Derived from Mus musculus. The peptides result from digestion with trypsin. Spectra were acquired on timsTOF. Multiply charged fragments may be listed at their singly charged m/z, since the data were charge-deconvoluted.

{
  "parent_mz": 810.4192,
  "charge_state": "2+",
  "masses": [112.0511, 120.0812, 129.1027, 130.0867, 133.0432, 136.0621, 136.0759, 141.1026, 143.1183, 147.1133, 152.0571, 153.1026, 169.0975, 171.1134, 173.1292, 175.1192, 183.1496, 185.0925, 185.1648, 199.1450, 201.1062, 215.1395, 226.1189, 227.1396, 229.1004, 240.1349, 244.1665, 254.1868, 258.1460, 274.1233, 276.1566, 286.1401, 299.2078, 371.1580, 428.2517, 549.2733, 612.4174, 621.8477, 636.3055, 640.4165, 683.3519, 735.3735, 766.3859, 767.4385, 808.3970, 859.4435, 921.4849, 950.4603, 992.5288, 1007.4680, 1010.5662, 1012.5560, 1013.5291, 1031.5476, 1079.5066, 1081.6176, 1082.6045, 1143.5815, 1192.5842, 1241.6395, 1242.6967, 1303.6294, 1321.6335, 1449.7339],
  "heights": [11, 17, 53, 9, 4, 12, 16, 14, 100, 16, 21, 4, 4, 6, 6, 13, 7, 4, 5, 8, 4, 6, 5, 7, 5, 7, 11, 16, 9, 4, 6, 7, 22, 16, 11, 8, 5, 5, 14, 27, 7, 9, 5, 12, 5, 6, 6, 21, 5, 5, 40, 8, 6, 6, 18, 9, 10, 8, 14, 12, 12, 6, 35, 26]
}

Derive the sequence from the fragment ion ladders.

At charge 2+, a precursor m/z of 810.4192 gives a neutral mass of 1618.824 Da.

For the y series, read from the C-terminus and start from water plus a proton (19.018):
y1 147.1133: +128.0955 = K
y2 276.1566: +129.0433 = E
y4 549.2733: +273.1167 = a gap, perhaps C(+57.02) + L/I, or S + W
y5 636.3055: +87.0322 = S
y6 735.3735: +99.0680 = V
y8 950.4603: +215.0868 = a gap, perhaps N + T, or Q + S
y9 1079.5066: +129.0463 = E
y10 1192.5842: +113.0776 = L/I
y11 1321.6335: +129.0493 = E
y12 1449.7339: +128.1004 = K
What remains between the final y ion and the whole peptide (MH+)? 170.10 = L/I with the terminal +57.02

b series, read from the N-terminus, beginning at a proton (1.007):
b1 171.1134: +170.1061 = L/I with the terminal +57.02
b2 299.2078: +128.0944 = K
b3 428.2517: +129.0439 = E

Result: (cam)-LKELE(215.0868 Da)VS(273.1167 Da)EK, incomplete where a mass is shown. L stands for leucine or isoleucine, which have the same mass.

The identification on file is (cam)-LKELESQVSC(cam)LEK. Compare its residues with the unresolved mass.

- SQ: calculated 215.091, observed 215.0868
- C(cam)L: calculated 273.115, observed 273.1167
Whole peptide: calculated 1618.824 Da, measured 1618.824.

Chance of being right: 0.85
Matched peaks:
  129.1027 y1-H2O
  130.0867 y1-NH3
  133.0432 immonium C(cam)
  143.1183 a1
  147.1133 y1
  171.1134 b1
  258.1460 y2-H2O
  274.1233 internal-C(cam)L
  276.1566 y2
  299.2078 b2
  428.2517 b3
  549.2733 y4
  636.3055 y5
  735.3735 y6
  950.4603 y8
  1079.5066 y9
  1192.5842 y10
  1303.6294 y11-H2O
  1321.6335 y11
  1449.7339 y12